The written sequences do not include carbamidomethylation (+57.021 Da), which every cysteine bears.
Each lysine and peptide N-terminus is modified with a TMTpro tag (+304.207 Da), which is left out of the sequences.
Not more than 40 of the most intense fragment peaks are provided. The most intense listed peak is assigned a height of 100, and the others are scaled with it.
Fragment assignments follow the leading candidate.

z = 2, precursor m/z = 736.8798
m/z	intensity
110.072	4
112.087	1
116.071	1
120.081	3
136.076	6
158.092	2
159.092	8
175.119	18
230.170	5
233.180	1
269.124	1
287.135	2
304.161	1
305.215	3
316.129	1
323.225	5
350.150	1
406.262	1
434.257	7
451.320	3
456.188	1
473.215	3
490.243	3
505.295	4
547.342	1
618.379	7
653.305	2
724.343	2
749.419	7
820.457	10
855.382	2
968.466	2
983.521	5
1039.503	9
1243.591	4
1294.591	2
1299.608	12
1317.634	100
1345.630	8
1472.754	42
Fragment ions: 1472.754 is prec, 175.119 is y1, 820.457 is b5, 1039.503 is y8, 159.092 is immonium W, 434.257 is b1, 749.419 is b4, 618.379 is b3, 136.076 is immonium Y, 983.521 is b6, 505.295 is b2, 473.215 is y3-NH3, 305.215 is whole tag, 490.243 is y3, 724.343 is y5, 968.466 is y7, 287.135 is y2-NH3, 855.382 is y6, 158.092 is y1-NH3, 653.305 is y4, 304.161 is y2, 112.087 is immonium R-NH3, 406.262 is a1
Call: EALMAYWER [confident]
Modified residues: only the fixed ones
Mass error: -0.3 ppm
Share of listed intensity explained: 49%
Backbone bonds with an ion: 8 of 8
Source protein: Leiomodin-2 (LMOD2, A0A9F2NGA8)
Protein's organism: Python bivittatus
Order not fixed by the main ion series: none

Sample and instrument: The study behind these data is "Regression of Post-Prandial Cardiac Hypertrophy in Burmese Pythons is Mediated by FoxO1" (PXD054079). The biological source of the sample is Python bivittatus. Peptides were produced with trypsin as the protease. Which instrument? Q Exactive HF-X. Peaks come from MaxQuant's processed lists, in which most multiply charged fragments are given as 1+.